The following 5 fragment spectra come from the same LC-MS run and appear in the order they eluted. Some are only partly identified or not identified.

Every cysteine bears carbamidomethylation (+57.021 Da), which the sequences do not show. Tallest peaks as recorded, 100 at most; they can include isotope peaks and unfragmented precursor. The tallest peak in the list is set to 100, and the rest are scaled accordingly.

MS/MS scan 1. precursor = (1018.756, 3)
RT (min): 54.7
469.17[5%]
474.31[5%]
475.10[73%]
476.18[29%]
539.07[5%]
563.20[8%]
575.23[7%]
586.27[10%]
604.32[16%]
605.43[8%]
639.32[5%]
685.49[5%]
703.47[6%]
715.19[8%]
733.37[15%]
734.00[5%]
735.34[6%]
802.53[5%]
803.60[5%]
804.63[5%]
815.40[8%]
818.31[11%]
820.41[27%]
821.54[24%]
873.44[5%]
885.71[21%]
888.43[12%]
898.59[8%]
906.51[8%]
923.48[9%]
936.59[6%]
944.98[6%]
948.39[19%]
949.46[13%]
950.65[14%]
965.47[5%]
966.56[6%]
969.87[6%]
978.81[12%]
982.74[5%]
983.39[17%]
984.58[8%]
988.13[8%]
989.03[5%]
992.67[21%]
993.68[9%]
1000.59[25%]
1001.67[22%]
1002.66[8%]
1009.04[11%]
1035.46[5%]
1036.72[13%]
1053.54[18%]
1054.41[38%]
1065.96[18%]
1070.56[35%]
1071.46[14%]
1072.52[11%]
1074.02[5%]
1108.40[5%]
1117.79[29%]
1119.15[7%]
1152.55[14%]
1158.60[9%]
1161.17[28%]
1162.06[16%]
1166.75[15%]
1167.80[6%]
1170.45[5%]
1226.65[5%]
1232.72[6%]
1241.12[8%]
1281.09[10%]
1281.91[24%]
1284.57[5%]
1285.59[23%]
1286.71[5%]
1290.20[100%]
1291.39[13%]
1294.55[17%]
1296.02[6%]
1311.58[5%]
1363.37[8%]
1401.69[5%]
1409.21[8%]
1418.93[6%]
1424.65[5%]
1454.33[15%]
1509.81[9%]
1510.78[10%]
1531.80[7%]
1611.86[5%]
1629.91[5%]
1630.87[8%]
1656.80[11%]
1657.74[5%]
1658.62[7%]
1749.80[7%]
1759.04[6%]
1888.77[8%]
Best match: EGTQASEGYFSQSQ[+0.9840]EEEFAQSEEPCAK
Est. probability: 0.45
Lower-ranked matches: EGTQASEGYFSQSQEEEFAQSEEPCAK selected as M+1 (confidence 0.30); EGTQASEGYFSQ[+0.9840]SQEEEFAQSEEPCAK (confidence 0.10)
Peak identities, assuming the first: 469.17 (b(5)-H2O), 475.10 (y(4) or y(8)^2), 586.27 (y(5)-H2O), 604.32 (y(5)), 605.43 (y(5) 13C), 703.47 (b(7)), 733.37 (y(6)), 820.41 (y(7)), 885.71 (y(15)^2), 923.48 (b(9)), 944.98 (b(17)^2), 948.39 (y(8)), 1054.41 (b(19)^2), 1070.56 (b(10)), 1071.46 (b(10) 13C), 1152.55 (b(21)-H2O^2), 1241.12 (y(21)^2), 1284.57 (y(22)^2), 1285.59 (b(12)), 1286.71 (b(12) 13C), 1290.20 (b(23)^2), 1424.65 (y(12)), 1454.33 (y(26)-H2O^2 or b(26)^2), 1888.77 (b(17))

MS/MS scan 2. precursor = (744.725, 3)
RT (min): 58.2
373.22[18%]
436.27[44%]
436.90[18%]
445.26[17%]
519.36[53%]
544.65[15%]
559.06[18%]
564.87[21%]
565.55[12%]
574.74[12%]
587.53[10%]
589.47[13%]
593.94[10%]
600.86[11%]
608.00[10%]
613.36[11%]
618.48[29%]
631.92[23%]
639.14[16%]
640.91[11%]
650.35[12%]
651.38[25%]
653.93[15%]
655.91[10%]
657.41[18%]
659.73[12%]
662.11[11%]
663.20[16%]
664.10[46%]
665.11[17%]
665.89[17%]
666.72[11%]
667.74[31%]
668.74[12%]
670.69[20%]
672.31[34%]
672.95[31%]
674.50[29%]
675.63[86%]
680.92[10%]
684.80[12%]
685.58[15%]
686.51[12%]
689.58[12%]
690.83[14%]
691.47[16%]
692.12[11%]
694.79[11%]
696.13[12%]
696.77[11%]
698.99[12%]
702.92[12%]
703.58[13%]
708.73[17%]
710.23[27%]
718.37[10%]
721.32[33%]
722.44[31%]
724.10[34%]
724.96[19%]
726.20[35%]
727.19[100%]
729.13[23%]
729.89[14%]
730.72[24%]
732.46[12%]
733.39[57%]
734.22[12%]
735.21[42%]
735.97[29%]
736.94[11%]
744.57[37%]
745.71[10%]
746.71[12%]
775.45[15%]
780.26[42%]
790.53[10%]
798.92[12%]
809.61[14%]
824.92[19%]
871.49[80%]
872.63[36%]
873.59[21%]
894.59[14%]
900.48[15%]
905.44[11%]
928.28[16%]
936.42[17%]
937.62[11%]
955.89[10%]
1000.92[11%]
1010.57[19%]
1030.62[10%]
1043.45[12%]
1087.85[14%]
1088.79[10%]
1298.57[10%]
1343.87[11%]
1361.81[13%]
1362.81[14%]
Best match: DVVMTQTP[+15.9949]ASVSEPVGGTVTIK
Est. probability: 0.35
Peak identities: 445.26 (b(4)), 544.65 (y(11)^2), 593.94 (y(12)^2), 618.48 (y(6)), 657.41 (b(6)-NH3 or y(7)-H2O), 672.95 (y(14)^2), 674.50 (b(6)), 675.63 (y(7)), 775.45 (b(7)), 780.26 (y(16)^2), 871.49 (y(9)), 872.63 (y(9) 13C), 894.59 (y(18)^2), 1087.85 (y(11)), 1088.79 (y(11) 13C), 1361.81 (b(13))

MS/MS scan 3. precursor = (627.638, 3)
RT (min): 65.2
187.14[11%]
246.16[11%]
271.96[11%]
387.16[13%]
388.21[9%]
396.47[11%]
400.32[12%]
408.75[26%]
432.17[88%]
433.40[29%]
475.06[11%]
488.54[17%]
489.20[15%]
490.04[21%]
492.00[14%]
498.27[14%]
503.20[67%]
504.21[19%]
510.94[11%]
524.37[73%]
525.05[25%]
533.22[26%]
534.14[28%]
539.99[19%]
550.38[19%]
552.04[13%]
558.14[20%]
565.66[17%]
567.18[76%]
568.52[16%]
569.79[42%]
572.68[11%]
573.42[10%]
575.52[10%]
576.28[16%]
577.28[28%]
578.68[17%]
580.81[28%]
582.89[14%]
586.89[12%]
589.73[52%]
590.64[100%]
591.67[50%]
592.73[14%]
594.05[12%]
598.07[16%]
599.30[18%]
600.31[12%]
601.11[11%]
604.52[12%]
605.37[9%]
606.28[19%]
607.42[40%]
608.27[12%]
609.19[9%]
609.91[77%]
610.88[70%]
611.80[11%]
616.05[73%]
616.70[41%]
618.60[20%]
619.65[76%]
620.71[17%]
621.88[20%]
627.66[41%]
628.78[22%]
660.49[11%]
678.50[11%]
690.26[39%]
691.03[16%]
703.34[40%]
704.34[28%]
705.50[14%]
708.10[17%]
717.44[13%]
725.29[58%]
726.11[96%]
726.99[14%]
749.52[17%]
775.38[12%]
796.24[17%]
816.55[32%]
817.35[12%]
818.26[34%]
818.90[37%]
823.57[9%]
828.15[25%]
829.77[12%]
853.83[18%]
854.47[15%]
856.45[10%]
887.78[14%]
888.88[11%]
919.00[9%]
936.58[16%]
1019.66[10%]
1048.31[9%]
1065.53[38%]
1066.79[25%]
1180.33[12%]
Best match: AVCM[+15.9949]LSNTTAIAEAWAR
Est. probability: 0.90
Explained intensity: 25%
Peak identities: 246.16 (y(2)), 432.17 (y(3)), 503.20 (y(4)), 504.21 (y(4) 13C), 524.37 (b(10)-H2O^2), 533.22 (b(10)^2), 589.73 (b(11)^2), 621.88 (precursor-H2O^3), 690.26 (b(13)^2), 703.34 (y(6)), 725.29 (b(14)^2), 816.55 (y(7)), 817.35 (y(7) 13C), 818.26 (b(15)^2), 853.83 (b(16)^2), 1065.53 (b(10))

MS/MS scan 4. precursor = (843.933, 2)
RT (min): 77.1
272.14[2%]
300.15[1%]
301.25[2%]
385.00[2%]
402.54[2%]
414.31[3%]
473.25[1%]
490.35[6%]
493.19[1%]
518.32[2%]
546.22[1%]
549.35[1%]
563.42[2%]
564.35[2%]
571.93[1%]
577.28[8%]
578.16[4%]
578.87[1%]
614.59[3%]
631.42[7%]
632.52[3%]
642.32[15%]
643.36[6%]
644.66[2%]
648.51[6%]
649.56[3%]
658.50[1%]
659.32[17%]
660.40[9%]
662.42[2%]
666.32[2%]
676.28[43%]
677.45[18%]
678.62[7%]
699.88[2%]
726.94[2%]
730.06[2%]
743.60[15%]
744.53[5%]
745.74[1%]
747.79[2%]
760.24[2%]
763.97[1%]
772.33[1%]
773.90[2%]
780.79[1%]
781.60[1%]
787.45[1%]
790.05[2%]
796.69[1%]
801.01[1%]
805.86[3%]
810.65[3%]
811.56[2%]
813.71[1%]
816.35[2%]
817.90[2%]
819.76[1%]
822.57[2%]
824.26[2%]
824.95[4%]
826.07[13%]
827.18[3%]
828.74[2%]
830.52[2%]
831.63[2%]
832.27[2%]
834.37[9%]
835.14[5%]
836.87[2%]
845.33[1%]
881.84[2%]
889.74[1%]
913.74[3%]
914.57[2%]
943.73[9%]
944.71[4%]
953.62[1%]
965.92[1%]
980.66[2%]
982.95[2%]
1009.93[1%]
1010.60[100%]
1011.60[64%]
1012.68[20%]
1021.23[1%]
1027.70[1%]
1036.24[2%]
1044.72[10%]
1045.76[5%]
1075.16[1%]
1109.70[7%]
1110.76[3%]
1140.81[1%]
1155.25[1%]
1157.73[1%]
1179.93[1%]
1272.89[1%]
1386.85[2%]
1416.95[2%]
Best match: LWNYVPGLTPCLPR selected as M+1
Est. probability: 0.60
Lower-ranked matches: LWN[+0.9840]YVPGLTPCLPR (confidence 0.25)
Peak identities, assuming the first: 414.31 (b(3)), 577.28 (b(4)), 578.16 (b(4) 13C), 642.32 (y(5)), 643.36 (y(5) 13C), 648.51 (a(5)), 659.32 (b(5)-NH3), 660.40 (b(5)-NH3 13C), 676.28 (b(5)), 677.45 (b(5) 13C), 743.60 (y(6)), 744.53 (y(6) 13C), 830.52 (b(7)), 834.37 (precursor-H2O^2), 913.74 (y(8)), 914.57 (y(8) 13C), 943.73 (b(8)), 944.71 (b(8) 13C), 1010.60 (y(9)), 1011.60 (y(9) 13C), 1044.72 (b(9)), 1045.76 (b(9) 13C), 1109.70 (y(10)), 1110.76 (y(10) 13C)

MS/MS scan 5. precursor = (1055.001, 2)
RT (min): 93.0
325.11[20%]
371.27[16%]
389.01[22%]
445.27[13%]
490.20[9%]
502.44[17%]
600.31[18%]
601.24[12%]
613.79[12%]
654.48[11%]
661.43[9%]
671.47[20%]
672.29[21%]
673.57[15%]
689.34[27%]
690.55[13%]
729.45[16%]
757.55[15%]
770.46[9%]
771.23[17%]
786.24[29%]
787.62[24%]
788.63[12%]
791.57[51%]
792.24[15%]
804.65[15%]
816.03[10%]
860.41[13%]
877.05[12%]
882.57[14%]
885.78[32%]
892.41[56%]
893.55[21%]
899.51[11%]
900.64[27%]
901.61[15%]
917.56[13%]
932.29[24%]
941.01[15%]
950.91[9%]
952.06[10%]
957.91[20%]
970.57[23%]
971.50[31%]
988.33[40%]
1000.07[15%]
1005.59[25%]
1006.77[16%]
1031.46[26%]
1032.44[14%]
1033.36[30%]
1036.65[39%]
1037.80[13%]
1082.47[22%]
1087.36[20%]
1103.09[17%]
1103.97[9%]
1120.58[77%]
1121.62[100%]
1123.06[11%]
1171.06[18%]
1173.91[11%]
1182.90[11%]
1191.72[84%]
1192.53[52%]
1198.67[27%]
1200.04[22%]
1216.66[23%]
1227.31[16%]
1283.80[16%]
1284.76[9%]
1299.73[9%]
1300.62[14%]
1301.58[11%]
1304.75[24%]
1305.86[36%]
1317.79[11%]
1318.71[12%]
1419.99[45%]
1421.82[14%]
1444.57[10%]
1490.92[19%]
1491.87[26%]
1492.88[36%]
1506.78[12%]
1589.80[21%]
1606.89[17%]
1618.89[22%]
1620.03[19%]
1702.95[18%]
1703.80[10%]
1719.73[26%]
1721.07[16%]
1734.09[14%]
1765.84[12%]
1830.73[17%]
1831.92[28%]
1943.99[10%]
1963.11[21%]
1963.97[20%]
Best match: EVNFQADLADLTCEIEIK selected as M+1
Est. probability: 0.90
Explained intensity: 48%
Peak identities: 325.11 (b(3)-H2O), 371.27 (y(3)-H2O), 490.20 (b(4)), 502.44 (y(4)), 600.31 (b(5)-H2O), 661.43 (a(6)), 671.47 (b(6)-H2O), 672.29 (b(6)-NH3), 689.34 (b(6)), 786.24 (b(7)-H2O), 791.57 (y(6)), 892.41 (y(7)), 893.55 (y(7) 13C), 899.51 (b(8)-H2O), 917.56 (b(8)), 970.57 (b(9)-H2O), 971.50 (b(9)-NH3), 988.33 (b(9)), 1005.59 (y(8)), 1006.77 (y(8) 13C), 1120.58 (y(9)), 1191.72 (y(10)), 1192.53 (y(10) 13C), 1198.67 (b(11)-H2O), 1216.66 (b(11)), 1299.73 (b(12)-H2O), 1300.62 (b(12)-NH3), 1301.58 (b(12)-NH3 13C), 1304.75 (y(11)), 1317.79 (b(12)), 1419.99 (y(12)), 1490.92 (y(13)), 1589.80 (b(14)-NH3), 1606.89 (b(14)), 1618.89 (y(14)), 1620.03 (y(14) 13C), 1719.73 (b(15)), 1765.84 (y(15)), 1831.92 (b(16)-NH3), 1943.99 (b(17)-H2O)

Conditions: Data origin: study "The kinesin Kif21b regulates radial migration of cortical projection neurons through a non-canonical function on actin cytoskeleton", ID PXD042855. Species of origin: Mus musculus. Sample details: material: brain cortex; time: embryonic day 18. Proteins were subjected to digestion with trypsin. Recorded with CID fragmentation (instrument: Orbitrap Exploris 480). Fragment m/z values are accurate only to about 0.5.